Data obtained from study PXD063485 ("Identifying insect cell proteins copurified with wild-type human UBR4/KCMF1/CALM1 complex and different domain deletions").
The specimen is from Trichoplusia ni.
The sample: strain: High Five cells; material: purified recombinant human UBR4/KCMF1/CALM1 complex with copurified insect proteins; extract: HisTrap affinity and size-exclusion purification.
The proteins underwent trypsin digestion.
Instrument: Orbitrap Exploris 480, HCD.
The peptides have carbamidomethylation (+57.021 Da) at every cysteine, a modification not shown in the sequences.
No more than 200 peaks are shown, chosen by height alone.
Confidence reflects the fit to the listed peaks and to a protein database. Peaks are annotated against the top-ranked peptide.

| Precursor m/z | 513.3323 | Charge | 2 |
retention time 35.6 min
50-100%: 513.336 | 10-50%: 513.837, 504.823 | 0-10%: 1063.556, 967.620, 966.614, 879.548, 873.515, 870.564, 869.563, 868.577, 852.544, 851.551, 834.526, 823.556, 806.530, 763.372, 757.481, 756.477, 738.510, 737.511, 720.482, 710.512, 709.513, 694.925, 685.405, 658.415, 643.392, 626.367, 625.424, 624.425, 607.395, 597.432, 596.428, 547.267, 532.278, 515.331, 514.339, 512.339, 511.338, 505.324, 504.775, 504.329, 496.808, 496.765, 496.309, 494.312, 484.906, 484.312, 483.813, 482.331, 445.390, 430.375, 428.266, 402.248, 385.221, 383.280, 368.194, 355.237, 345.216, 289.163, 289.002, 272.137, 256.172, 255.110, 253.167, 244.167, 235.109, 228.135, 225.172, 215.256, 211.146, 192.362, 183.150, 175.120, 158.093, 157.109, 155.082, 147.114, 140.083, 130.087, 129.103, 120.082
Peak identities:
m/z 175.120: y1
m/z 289.163: y2
m/z 402.248: y3
m/z 515.331: y4
m/z 643.392: y5
m/z 756.477: y6
m/z 869.563: y7
m/z 383.280: b3
m/z 511.338: b4
m/z 256.172: b4^2
m/z 624.425: b5
m/z 737.511: b6
m/z 851.551: b7
m/z 157.109: y1-H2O
m/z 158.093: y1-NH3
m/z 272.137: y2-NH3
m/z 385.221: y3-NH3
m/z 626.367: y5-NH3
m/z 253.167: b2-NH3
m/z 494.312: b4-NH3
m/z 607.395: b5-NH3
m/z 720.482: b6-NH3
m/z 834.526: b7-NH3
m/z 596.428: a5
m/z 709.513: a6
m/z 823.556: a7
m/z 504.329: precursor-H2O^2
m/z 504.823: precursor-NH3^2
m/z 513.336: precursor^2
m/z 228.135: internal-LN
m/z 355.237: internal-LLQ
m/z 505.324: precursor-NH3^2 13C
m/z 512.339: b4 13C
m/z 513.837: precursor^2 13C
m/z 514.339: precursor^2 13C2
m/z 597.432: a5 13C
m/z 625.424: b5 13C
m/z 710.512: a6 13C
m/z 738.510: b6 13C
m/z 757.481: y6 13C
m/z 870.564: y7 13C
Top hit: RLLQLLNR 0.75; alternatively RLLQIINR 0.20
Observed mass: 1024.650 Da